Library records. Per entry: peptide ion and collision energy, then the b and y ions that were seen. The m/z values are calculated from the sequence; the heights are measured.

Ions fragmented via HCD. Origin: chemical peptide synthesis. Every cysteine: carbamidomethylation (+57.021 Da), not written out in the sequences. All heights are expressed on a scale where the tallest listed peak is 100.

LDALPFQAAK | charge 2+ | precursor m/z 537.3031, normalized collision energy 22
229.118=21 [b(2)]  289.187=1 [y(3)]  300.155=49 [b(3)]  331.187=6 [y(6)++]  387.729=1 [y(7)++]
413.239=17 [b(4)]  564.314=1 [y(5)]  661.367=100 [y(6)]  774.451=9 [y(7)]  845.488=21 [y(8)]
960.515=7 [y(9)]

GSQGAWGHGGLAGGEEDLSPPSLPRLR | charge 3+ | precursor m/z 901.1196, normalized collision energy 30
468.293=50 [y(8)++]  568.351=50 [y(10)++]  847.447=50 [y(16)++]  961.010=75 [y(19)++]  1029.540=50 [y(20)++]
1058.051=100 [y(21)++]  1151.090=50 [y(22)++]

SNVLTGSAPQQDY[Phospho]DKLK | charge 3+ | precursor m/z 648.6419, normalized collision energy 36
147.113=10 [y(1)]  202.082=100 [b(2)]  260.197=5 [y(2)]  301.151=30 [b(3)]  388.292=7 [y(3)]
503.319=2 [y(4)]  559.250=1 [y(8)++]  607.776=64 [y(9)++]  643.295=11 [y(10)++]  715.322=4 [y(12)++]
746.348=9 [y(5)]  765.845=4 [y(13)++]  822.387=1 [y(14)++]  861.375=15 [y(6)]  989.434=6 [y(7)]
1214.545=34 [y(9)]  1285.582=1 [y(10)]

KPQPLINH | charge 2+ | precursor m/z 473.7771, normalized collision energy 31
156.077=100 [y(1)]  226.155=23 [b(2)]  270.120=46 [y(2)]  354.214=34 [b(3)]  409.730=15 [y(7)++]
593.341=86 [y(5)]  677.434=24 [b(6)]  791.477=26 [b(7)]  818.452=22 [y(7)]

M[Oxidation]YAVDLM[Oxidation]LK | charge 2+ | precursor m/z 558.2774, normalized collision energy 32
147.113=14 [y(1)]  260.197=17 [y(2)]  311.106=80 [b(2)]  382.143=65 [b(3)]  407.232=20 [y(3)]
481.212=3 [b(4)]  484.760=3 [y(8)++]  520.316=34 [y(4)]  596.238=2 [b(5)]  635.343=58 [y(5)]
709.323=3 [b(6)]  734.412=75 [y(6)]  805.449=100 [y(7)]  968.512=17 [y(8)]

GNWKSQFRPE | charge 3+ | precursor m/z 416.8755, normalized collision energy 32
148.060=26 [y(1)]  172.072=12 [b(2)]  245.113=28 [y(2)]  401.214=21 [y(3)]  446.238=24 [y(7)++]
539.277=7 [y(8)++]  548.283=46 [y(4)]  573.278=2 [b(5)]  676.341=17 [y(5)]  763.373=100 [y(6)]
891.468=12 [y(7)]

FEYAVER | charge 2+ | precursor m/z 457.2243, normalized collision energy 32
175.119=15 [y(1)]  277.118=22 [b(2)]  304.162=6 [y(2)]  403.230=13 [y(3)]  474.267=32 [y(4)]
637.330=100 [y(5)]  766.373=26 [y(6)]

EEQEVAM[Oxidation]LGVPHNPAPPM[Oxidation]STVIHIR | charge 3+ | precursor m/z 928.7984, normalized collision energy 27
175.119=6 [y(1)]  259.092=6 [b(2)]  516.194=17 [b(4)]  583.821=100 [y(10)++]  615.262=11 [b(5)]
667.866=7 [y(12)++]  686.299=9 [b(6)]  793.417=6 [y(14)++]  841.943=71 [y(15)++]  891.478=15 [y(16)++]
919.988=48 [y(17)++]  946.419=9 [b(8)]  976.530=15 [y(18)++]  1050.048=13 [y(19)++]  1069.582=7 [y(9)]
1085.567=44 [y(20)++]  1102.509=7 [b(10)]  1135.101=11 [y(21)++]  1166.635=46 [y(10)]  1199.622=9 [y(22)++]
1334.725=22 [y(12)]  1450.663=5 [b(13)]  1618.753=14 [b(15)]

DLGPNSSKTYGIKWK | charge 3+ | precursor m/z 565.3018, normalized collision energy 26
147.113=1 [y(1)]  229.118=14 [b(2)]  286.140=5 [b(3)]  333.192=2 [y(2)]  461.287=2 [y(3)]
631.393=3 [y(5)]  656.356=5 [y(11)++]  704.883=26 [y(12)++]  733.394=100 [y(13)++]  794.456=1 [y(6)]
895.504=1 [y(7)]

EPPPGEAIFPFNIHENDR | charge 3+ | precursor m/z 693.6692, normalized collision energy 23
175.119=4 [y(1)]  227.103=8 [b(2)]  571.273=40 [y(9)++]  644.807=60 [y(10)++]  670.290=8 [y(5)]
701.349=36 [y(11)++]  736.868=48 [y(12)++]  801.389=12 [y(13)++]  829.900=12 [y(14)++]  878.426=60 [y(15)++]
926.952=100 [y(16)++]  1141.538=8 [y(9)]

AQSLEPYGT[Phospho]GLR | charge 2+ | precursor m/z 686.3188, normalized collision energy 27
175.119=3 [y(1)]  200.103=34 [b(2)]  287.135=16 [b(3)]  345.224=13 [y(3)]  400.219=6 [b(4)]
422.192=6 [y(7)++]  529.262=13 [b(5)]  583.260=3 [y(5)]  586.771=2 [y(10)++]  843.376=100 [y(7)]
972.419=11 [y(8)]  1085.503=13 [y(9)]  1172.535=43 [y(10)]

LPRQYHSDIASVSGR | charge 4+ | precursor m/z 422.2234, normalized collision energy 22
160.090=6 [y(3)++]  175.119=3 [y(1)]  209.624=4 [y(4)++]  232.140=12 [y(2)]  253.140=4 [y(5)++]
319.172=100 [y(3)]  333.167=2 [b(8)+++]  398.217=2 [b(6)++]  418.241=23 [y(4)]  423.551=4 [b(11)+++]
441.733=1 [b(7)++]  485.584=2 [b(13)+++]  499.246=39 [b(8)++]  505.273=31 [y(5)]  555.788=65 [b(9)++]
576.310=2 [y(6)]  591.307=50 [b(10)++]  634.823=50 [b(11)++]  684.357=2 [b(12)++]  795.426=2 [b(6)]

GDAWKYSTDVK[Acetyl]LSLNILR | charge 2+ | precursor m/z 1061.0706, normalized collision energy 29
175.119=25 [y(1)]  244.093=20 [b(3)]  288.203=6 [y(2)]  401.287=5 [y(3)]  430.172=53 [b(4)]
515.330=11 [y(4)]  558.267=3 [b(5)]  628.414=13 [y(5)]  715.446=48 [y(6)]  721.330=57 [b(6)]
808.362=19 [b(7)]  828.530=32 [y(7)]  846.488=50 [y(14)++]  909.410=4 [b(8)]  939.528=14 [y(15)++]
975.046=19 [y(16)++]  998.636=41 [y(8)]  1024.437=10 [b(9)]  1097.704=42 [y(9)]  1123.505=4 [b(10)]
1212.731=28 [y(10)]  1293.611=3 [b(11)]  1313.779=42 [y(11)]  1400.811=99 [y(12)]  1563.874=100 [y(13)]
1691.969=17 [y(14)]

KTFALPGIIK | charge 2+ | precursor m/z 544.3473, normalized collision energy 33
147.113=24 [y(1)]  230.150=12 [b(2)]  260.197=22 [y(2)]  358.211=1 [b(7)++]  373.281=3 [y(3)]
377.218=2 [b(3)]  430.302=3 [y(4)]  448.255=3 [b(4)]  527.355=100 [y(5)]  561.340=14 [b(5)]
640.439=20 [y(6)]  711.476=25 [y(7)]  715.414=15 [b(7)]  828.498=24 [b(8)]  858.545=54 [y(8)]
941.582=12 [b(9)]  959.592=46 [y(9)]